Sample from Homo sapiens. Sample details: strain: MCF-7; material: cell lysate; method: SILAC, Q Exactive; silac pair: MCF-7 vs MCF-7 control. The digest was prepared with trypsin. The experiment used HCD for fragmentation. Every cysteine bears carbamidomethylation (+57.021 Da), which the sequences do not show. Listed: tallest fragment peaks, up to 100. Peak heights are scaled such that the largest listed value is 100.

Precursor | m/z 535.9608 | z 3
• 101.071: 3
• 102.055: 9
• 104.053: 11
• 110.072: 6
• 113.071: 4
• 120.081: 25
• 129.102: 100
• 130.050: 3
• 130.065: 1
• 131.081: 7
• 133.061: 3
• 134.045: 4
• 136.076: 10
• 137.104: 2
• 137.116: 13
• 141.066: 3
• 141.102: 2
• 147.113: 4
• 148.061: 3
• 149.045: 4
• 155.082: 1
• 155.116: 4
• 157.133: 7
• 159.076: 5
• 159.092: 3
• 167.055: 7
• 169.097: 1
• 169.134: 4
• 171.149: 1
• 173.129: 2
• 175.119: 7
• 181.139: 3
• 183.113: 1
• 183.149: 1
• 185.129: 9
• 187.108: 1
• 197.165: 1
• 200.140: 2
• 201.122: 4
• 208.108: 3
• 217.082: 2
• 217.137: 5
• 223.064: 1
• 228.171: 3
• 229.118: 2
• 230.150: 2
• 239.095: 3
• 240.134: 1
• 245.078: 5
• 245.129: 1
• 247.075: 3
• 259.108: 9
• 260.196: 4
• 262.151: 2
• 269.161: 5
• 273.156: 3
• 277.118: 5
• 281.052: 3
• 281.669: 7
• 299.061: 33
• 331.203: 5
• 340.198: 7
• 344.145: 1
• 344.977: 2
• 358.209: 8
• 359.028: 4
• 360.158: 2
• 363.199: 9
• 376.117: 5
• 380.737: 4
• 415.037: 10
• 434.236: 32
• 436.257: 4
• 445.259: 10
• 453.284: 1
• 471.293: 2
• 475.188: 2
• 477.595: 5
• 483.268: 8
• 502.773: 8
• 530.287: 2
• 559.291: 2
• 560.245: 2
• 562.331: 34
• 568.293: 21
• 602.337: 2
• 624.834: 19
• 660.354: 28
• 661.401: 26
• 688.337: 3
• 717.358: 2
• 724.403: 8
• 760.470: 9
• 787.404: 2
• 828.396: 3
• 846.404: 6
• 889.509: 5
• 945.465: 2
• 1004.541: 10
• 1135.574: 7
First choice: GTKALMDEVVKATSR (99%)
Formula: C67H120N20O23S
Calculated monoisotopic mass: 1604.8556 Da
Explained intensity: 56%
Backbone bonds with an ion: 13 of 14
Source protein: Phosphoglycerate kinase 1 (PGK1, P00558)
Position in protein: 351-365
Precursor neutral mass: 1604.861 Da
Explained peaks:
immonium E: 102.06
immonium M: 104.05
a2: 131.08
b2-H2O: 141.07
int AL-CO: 157.13
b2: 159.08
y1: 175.12
int AL: 185.13
int KA: 200.14
int EV-CO: 201.12
int DE-CO: 217.08
int VK: 228.17
int EV: 229.12
int TK: 230.15
int DE: 245.08
int MD: 247.08
y2: 262.15
b3-H2O: 269.16
y5-NH3++: 273.16
y5++: 281.67
y6++: 331.20
b4-H2O: 340.20
int DEV: 344.15
b4: 358.21
int LMD: 360.16
y3: 363.20
int MDE: 376.12
y7++: 380.74
y4: 434.24
y8-H2O++: 436.26
y8++: 445.26
b5-H2O: 453.28
b5: 471.29
int MDEV: 475.19
y13+++: 483.27
y9++: 502.77
precursor-NH3+++: 530.29
y10-H2O++: 559.29
y5: 562.33
y10++: 568.29
b6: 602.34
y11++: 624.83
y12++: 660.35
y6: 661.40
b7: 717.36
y13++: 724.40
y7: 760.47
b8-H2O: 828.40
b8: 846.40
y8: 889.51
b9: 945.47
y9: 1004.54
y10: 1135.57